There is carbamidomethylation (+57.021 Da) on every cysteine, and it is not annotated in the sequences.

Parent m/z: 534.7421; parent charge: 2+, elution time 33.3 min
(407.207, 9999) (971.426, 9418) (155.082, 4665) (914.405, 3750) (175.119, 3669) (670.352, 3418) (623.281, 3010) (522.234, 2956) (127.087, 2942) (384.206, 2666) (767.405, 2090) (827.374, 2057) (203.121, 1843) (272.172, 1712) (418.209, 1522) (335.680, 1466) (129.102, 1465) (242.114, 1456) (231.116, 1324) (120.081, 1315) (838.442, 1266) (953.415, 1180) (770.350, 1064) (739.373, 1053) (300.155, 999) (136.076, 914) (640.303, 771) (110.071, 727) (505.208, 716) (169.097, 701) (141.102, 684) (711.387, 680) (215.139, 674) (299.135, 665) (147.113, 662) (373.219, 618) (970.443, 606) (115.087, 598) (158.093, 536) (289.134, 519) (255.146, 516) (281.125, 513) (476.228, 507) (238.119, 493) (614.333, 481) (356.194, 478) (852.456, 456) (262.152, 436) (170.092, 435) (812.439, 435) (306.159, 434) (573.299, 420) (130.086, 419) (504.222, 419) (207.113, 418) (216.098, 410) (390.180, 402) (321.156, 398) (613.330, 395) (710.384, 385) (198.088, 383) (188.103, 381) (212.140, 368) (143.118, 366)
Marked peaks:
  175.119 y1
  306.159 y2
  407.207 y3
  522.234 y4
  623.281 y5
  770.350 y6
  827.374 y7
  914.405 y8
  971.426 y9
  155.082 b2
  242.114 b3
  299.135 b4
  158.093 y1-17
  289.134 y2-17
  390.180 y3-17
  504.222 y4-18
  505.208 y4-17
  953.415 y9-18
  281.125 b4-18
  127.087 a2
  120.081 immonium F
Putative IDs:
  PGSGFTN(+0.98)TMR, probability 0.99
Theoretical neutral mass: 1067.4706 Da | Backbone bonds with an ion: 9 of 9 | Protein match: Pyruvate kinase PKM (PKM, P14618) | Taxon: Homo sapiens | Precursor neutral mass: 1067.470 Da | Order not fixed by the main ion series: none

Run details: Taxon: Homo sapiens. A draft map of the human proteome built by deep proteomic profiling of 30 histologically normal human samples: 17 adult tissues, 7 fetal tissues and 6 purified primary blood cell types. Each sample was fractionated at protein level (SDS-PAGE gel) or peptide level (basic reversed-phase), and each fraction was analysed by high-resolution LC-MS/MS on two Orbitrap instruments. Sample details: clinical group: histologically normal; time: adult; material: frontal cortex; extract: basic reversed-phase peptide fractionation; method: basic reversed-phase fractionation, LTQ Orbitrap Elite; fraction: 21. The proteins had been digested by trypsin. Fragment ions were generated by HCD.